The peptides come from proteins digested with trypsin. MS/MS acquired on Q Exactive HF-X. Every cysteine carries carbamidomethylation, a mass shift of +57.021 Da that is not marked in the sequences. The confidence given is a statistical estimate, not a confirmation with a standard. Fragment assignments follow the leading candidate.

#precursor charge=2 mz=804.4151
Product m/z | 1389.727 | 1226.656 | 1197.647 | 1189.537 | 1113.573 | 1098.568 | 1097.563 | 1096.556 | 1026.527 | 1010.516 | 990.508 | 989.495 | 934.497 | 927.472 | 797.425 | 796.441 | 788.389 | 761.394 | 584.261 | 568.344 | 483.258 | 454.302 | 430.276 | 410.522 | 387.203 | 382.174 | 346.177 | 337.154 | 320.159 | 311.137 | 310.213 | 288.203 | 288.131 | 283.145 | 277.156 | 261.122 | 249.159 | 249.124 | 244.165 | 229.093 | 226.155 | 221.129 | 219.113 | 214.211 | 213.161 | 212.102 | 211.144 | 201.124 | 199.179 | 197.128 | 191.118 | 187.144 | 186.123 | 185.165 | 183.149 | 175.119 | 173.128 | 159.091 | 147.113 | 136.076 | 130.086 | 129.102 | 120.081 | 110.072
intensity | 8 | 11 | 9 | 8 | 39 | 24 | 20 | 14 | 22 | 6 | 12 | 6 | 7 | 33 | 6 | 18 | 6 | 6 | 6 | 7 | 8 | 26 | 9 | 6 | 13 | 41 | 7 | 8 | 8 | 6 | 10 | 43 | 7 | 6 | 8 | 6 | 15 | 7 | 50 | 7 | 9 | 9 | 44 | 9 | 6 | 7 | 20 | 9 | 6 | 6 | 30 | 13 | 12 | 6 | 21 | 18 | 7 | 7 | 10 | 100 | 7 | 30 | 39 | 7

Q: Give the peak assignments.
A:
147.113 y1 +K
244.165 y2 +P
454.302 y4 +PL
568.344 y5 +N
927.472 y8 +MNN
1113.573 y10 +SV
1226.656 y11 +L
1389.727 y12 +Y
219.113 b2 +AF
382.174 b3 +Y
129.102 y1-H2O
130.086 y1-NH3
226.155 y2-H2O
1096.556 y10-NH3
191.118 a2
173.128 int(LS-CO)
183.149 int(PL-CO)
201.124 int(LS)
211.144 int(PL)
212.102 int(NP)
229.093 int(NN)
249.159 int(YL-CO)
277.156 int(YL)
283.145 int(FY-CO)
311.137 int(FY)
120.081 immonium F
136.076 immonium Y

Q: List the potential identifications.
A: {"AFYLSVMNNNPLPK": 0.99}

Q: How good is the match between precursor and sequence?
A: Calculated m/z: 804.4162; error: -1.3 ppm.

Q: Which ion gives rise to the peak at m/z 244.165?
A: Identity of m/z 244.165: y2 - the last 2 residues (PK), charge 1+.

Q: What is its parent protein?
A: Uncharacterized protein (DPMN_035213, A0A9D4M745, Dreissena polymorpha), residues 216 to 229.